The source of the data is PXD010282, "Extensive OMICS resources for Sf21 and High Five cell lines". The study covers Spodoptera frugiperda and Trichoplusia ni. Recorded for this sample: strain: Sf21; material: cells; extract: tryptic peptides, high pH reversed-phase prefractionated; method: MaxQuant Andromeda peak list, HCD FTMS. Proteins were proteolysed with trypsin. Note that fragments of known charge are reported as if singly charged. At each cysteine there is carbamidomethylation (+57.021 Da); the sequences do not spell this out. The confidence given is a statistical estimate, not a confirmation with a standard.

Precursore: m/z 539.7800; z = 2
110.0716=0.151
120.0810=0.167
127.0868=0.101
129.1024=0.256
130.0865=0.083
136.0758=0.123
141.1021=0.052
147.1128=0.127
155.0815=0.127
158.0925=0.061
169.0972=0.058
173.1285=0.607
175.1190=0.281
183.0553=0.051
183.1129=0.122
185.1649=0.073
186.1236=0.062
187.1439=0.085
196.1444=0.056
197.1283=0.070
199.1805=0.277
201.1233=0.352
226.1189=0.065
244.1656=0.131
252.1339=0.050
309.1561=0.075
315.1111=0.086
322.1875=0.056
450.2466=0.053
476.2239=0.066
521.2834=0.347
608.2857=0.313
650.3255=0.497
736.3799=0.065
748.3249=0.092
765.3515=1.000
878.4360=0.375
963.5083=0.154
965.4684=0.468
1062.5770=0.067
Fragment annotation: 175.1190 is y1 +R, 322.1875 is y2 +F, 450.2466 is y3 +Q, 521.2834 is y4 +A, 650.3255 is y5 +E, 765.3515 is y6 +N[Deamidated], 878.4360 is y7 +L, 965.4684 is y8 +S, 201.1233 is b2 +IS, 158.0925 is y1-NH3, 748.3249 is y6-NH3, 183.1129 is b2-H2O, 173.1285 is a2, 120.0810 is immonium F
Sequence: ISLN[Deamidated]EAQFR
How sure: very high
Close rivals: -
Mods: deamidation on N4 | Calculated mass: 1077.5455 Da | Explained intensity: 61% | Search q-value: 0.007 | Measured neutral mass: 1077.545 Da